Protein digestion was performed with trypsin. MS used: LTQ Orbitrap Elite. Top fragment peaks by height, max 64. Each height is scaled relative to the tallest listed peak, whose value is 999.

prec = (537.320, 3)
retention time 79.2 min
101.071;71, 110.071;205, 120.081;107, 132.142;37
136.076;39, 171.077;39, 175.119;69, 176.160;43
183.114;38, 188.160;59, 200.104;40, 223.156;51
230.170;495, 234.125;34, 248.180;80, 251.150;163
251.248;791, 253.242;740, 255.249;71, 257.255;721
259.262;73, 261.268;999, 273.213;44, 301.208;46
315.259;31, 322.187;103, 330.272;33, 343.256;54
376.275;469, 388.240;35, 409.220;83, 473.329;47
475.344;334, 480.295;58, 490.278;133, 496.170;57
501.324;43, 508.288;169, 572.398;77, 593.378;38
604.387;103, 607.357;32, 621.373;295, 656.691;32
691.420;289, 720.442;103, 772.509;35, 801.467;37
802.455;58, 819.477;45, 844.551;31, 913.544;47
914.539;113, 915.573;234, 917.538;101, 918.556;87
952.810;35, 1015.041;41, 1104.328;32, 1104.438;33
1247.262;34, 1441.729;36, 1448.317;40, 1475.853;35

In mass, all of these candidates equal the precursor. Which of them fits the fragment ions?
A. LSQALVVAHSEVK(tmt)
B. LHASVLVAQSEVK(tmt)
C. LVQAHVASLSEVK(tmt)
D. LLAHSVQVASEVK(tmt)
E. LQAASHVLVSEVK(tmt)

LHASVLVAQSEVK(tmt), option B. The b and y ion matches total 4 for A, 11 for B, 4 for C, 5 for D and 4 for E.

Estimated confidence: 99%
What each peak is: {"cleaved tag": 230.170, "y1": 376.275, "y2": 475.344, "b6": 621.373, "y4": 691.420, "imm H": 110.071, "b5": 508.288, "b2": 251.150, "b5-H2O": 490.278, "b3": 322.187, "b7": 720.442, "y3": 604.387, "b4": 409.220, "imm Q": 101.071, "y5-NH3": 802.455, "a5": 480.295, "a2": 223.156, "y5": 819.477, "a6": 593.378, "y5-H2O": 801.467}